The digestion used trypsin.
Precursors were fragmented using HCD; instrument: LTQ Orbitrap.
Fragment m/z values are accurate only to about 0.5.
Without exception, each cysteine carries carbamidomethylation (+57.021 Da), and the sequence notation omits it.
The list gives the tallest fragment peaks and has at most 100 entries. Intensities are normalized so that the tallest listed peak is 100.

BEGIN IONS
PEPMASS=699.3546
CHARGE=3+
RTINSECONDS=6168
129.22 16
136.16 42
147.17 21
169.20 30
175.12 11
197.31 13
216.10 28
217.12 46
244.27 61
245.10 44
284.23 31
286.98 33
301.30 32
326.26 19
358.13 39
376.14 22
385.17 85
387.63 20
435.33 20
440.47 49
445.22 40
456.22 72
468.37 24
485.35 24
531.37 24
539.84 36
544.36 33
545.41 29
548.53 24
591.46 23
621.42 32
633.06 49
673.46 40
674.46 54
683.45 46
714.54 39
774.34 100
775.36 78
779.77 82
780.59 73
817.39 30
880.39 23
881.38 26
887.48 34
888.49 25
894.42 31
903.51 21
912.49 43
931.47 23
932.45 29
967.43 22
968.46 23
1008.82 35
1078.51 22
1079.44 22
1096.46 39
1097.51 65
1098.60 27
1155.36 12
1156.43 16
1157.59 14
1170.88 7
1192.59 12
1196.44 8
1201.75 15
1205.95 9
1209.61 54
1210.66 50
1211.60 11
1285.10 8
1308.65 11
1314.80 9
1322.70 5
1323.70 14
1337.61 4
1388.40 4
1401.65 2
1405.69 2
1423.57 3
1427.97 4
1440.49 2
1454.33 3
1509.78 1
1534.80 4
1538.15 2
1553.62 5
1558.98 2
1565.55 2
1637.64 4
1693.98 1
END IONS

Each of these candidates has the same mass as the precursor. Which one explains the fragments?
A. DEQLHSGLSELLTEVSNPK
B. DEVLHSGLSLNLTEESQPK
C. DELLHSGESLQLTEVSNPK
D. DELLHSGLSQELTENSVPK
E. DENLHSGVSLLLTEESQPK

Answer: A, DEQLHSGLSELLTEVSNPK.

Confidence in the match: 99%
Peak annotations: 147.17 y1, 217.12 a2, 244.27 y2, 358.13 y3, 387.63 y7++, 445.22 y4, 539.84 b10-H2O++, 544.36 y5, 673.46 y6, 774.34 y7, 817.39 b15-H2O++, 880.39 b8, 887.48 y8, 967.43 b9, 1078.51 b10-H2O, 1079.44 b10-NH3, 1096.46 b10, 1192.59 b11-NH3, 1209.61 b11, 1210.66 b11 iso1, 1322.70 b12, 1405.69 b13-H2O, 1423.57 b13, 1534.80 b14-H2O